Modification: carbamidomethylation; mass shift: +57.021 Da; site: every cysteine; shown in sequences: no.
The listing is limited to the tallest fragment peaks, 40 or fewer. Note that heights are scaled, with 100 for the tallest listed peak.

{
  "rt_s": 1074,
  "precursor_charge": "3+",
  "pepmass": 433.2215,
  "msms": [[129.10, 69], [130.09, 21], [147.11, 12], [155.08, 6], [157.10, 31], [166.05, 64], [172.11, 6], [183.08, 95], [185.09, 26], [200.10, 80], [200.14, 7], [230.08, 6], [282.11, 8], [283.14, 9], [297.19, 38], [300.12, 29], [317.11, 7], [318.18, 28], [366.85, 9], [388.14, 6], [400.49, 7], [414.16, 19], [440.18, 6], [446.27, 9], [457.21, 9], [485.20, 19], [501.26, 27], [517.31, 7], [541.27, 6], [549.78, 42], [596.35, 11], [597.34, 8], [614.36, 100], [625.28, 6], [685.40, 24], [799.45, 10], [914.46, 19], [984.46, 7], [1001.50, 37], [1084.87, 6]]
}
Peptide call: AQPSDNAPAKGNK - 0.99
Mods: none; Elemental formula: C53H88N18O20; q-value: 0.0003; Organism: Homo sapiens; Neutral mass: 1296.643 Da; Order taken from the database: A1-Q2, G11-N12
Peak identities: {"y1": 147.11, "y3": 318.18, "y4": 446.27, "y5": 517.31, "y6": 614.36, "y7": 685.40, "y8": 799.45, "y9": 914.46, "y10": 1001.50, "y10 2+": 501.26, "y11 2+": 549.78, "y11 3+": 366.85, "b2": 200.10, "y1-H2O": 129.10, "y1-NH3": 130.09, "y6-NH3": 597.34, "y10-NH3": 984.46, "y11-NH3 2+": 541.27, "b2-NH3": 183.08, "a2": 172.11, "PS-CO internal": 157.10, "PS internal": 185.09, "AK internal": 200.14, "DN internal": 230.08, "PSD-H2O internal": 282.11, "NAP internal": 283.14, "PAK internal": 297.19, "PSD internal": 300.12, "SDN internal": 317.11, "SDNA internal": 388.14, "PSDN internal": 414.16, "PSDNA internal": 485.20}

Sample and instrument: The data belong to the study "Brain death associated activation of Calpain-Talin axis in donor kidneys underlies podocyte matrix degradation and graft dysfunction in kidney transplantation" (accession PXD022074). Taxonomy: Homo sapiens. The sample: run type: fraction series; material: kidney cortex biopsy, pooled; fraction: gel slice 12. Proteolysis: trypsin. Acquired on Q Exactive HF.